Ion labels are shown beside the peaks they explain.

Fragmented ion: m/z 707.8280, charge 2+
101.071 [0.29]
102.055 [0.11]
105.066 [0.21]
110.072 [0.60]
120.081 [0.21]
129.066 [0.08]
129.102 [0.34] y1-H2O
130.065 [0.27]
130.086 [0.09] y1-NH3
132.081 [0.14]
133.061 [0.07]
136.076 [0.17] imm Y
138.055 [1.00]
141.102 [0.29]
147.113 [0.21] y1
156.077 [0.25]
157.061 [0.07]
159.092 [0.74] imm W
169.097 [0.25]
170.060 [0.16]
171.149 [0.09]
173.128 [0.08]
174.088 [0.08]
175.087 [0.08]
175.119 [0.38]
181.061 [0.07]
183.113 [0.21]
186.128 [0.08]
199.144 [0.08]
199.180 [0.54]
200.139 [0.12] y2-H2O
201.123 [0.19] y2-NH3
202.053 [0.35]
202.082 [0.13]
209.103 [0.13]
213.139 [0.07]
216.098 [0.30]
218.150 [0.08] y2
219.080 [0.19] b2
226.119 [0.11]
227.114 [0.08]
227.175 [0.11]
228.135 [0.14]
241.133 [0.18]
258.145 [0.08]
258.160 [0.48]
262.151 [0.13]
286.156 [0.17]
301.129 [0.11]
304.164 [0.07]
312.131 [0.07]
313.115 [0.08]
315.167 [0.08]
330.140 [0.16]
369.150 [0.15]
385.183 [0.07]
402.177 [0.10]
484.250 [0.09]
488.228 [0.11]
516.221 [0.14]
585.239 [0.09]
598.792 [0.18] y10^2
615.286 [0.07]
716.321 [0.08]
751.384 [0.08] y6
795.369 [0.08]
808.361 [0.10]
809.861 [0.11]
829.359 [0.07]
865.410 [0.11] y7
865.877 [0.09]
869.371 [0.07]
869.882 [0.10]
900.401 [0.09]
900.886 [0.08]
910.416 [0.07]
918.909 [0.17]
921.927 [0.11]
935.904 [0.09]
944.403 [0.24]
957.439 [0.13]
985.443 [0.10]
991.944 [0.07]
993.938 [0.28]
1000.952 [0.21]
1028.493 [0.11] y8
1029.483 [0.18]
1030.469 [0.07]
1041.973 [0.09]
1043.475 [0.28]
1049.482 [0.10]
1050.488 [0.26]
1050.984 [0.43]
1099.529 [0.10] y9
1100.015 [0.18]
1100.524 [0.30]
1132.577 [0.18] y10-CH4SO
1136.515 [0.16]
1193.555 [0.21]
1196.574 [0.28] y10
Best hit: AM[+15.9949]PAYNWM[+15.9949]TVAK
Confidence: 90%
Also possible: none found
PTMs: oxidation on M2 and oxidation on M8
Taxon: Mycobacterium tuberculosis

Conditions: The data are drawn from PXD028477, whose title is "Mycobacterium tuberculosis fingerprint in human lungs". The study's record names Homo sapiens and Mycobacterium tuberculosis H37Rv. Conditions of this sample: material: exhaled breath condensate; extract: total protein, trypsin digest. The proteins underwent trypsin digestion. Acquisition instrument: Q Exactive HF-X.